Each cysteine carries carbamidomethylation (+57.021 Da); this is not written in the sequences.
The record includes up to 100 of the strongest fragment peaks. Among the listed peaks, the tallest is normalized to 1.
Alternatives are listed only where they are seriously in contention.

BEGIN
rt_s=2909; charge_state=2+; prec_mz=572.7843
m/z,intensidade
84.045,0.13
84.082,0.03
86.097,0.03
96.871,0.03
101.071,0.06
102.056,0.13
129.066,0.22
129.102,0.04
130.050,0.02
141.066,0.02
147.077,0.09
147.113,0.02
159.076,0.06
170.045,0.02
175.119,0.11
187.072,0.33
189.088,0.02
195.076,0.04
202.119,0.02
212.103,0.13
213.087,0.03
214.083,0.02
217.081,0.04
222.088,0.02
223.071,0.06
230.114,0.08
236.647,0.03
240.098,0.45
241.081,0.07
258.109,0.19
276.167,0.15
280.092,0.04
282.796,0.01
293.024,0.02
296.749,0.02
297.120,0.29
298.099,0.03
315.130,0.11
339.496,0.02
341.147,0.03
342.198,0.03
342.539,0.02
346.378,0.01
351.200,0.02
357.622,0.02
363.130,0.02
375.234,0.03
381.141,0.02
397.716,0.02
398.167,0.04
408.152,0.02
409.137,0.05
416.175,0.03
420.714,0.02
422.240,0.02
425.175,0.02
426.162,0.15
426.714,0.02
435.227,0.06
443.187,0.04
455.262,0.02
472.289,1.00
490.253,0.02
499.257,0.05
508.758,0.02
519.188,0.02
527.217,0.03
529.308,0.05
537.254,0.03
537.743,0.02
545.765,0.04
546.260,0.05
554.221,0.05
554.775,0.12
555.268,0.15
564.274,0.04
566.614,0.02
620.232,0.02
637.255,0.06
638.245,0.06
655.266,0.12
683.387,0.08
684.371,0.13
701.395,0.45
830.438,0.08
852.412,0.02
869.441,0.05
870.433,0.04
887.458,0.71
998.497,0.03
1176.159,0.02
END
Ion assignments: y1 +R (175.119) | y2 +T (276.167) | y3 +V (375.234) | y4 +P (472.289) | y6 +QT (701.395) | y6++ (351.200) | y7 +E (830.438) | y8 +G (887.458) | b2 +EQ (258.109) | b3 +G (315.130) | y4-NH3 (455.262) | y6-H2O (683.387) | y6-NH3 (684.371) | y6-H2O++ (342.198) | y8-H2O (869.441) | y8-NH3 (870.433) | y8-H2O++ (435.227) | y9-NH3 (998.497) | y9-H2O++ (499.257) | b2-H2O (240.098) | b2-NH3 (241.081) | b3-H2O (297.120) | b4-H2O (426.162) | b5-H2O (554.221) | b6-H2O (655.266) | a1 (102.056) | a2 (230.114) | p-NH3++ (564.274) | internal GE-CO (159.076) | internal GE (187.072) | internal GEQT (416.175) | internal QGEQ (443.187) | immonium E-H2O (84.045) | immonium Q (101.071)
Proposed peptides:
#1 EQGEQTPVTR (99%)
Monoisotopic mass: 1143.5520 Da; Explained intensity: 72%; Backbone bonds with an ion: 7 of 9; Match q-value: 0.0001; Protein: Meiotic sister-chromatid recombination protein 3 (MSC3, Q05812); Organism: Saccharomyces cerevisiae

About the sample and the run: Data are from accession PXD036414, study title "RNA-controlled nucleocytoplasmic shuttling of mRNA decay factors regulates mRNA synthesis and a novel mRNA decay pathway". The sample was obtained from Saccharomyces cerevisiae. Sample details: treatment: anti-FLAG pull-down (bait Xrn1-FLAG); extract: SDS-PAGE in-gel tryptic digest. Protease: trypsin. The instrument in this experiment was Q Exactive; ions were fragmented by HCD.